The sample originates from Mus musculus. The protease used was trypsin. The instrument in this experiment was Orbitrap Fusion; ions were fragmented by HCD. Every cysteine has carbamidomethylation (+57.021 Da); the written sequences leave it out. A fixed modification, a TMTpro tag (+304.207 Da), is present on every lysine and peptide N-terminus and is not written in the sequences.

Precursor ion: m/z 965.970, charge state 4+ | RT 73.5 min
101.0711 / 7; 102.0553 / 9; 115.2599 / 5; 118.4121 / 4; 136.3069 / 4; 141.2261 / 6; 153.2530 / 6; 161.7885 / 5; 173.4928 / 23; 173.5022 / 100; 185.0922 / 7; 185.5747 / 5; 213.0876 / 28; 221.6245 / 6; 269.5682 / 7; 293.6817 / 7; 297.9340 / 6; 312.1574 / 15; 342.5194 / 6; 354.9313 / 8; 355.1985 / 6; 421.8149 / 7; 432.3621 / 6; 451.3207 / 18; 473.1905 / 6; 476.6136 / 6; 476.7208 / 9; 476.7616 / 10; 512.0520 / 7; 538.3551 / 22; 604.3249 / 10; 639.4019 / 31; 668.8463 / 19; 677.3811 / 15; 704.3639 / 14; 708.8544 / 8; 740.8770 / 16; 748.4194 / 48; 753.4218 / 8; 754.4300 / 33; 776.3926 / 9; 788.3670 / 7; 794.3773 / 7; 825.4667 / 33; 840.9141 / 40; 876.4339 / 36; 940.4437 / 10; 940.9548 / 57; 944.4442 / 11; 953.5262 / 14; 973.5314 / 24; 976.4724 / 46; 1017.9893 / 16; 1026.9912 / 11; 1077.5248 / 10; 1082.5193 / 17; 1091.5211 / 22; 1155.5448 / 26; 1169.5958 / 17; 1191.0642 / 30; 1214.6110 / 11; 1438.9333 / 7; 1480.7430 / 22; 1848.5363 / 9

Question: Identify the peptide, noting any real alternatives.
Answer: ATEAAPQPHEASGEAEATEQAPDVSEQADTSK (confident)

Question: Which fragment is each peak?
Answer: 451.3207 = y1, 538.3551 = y2, 639.4019 = y3, 754.4300 = y4, 825.4667 = y5, 953.5262 = y6, 1169.5958 = y8, 1480.7430 = y11, 740.8770 = y11²⁺, 677.3811 = b4, 748.4194 = b5, 973.5314 = b7, 604.3249 = b9²⁺, 668.8463 = b10²⁺, 704.3639 = b11²⁺, 776.3926 = b13²⁺, 840.9141 = b14²⁺, 876.4339 = b15²⁺, 940.9548 = b16²⁺, 976.4724 = b17²⁺, 1026.9912 = b18²⁺, 1091.5211 = b19²⁺, 1155.5448 = b20²⁺, 1191.0642 = b21²⁺, 1017.9893 = b18-H2O²⁺, 1082.5193 = b19-H2O²⁺, 185.0922 = internal PD-CO, 213.0876 = internal PD, 312.1574 = internal PDV, 101.0711 = imm(Q), 102.0553 = imm(E)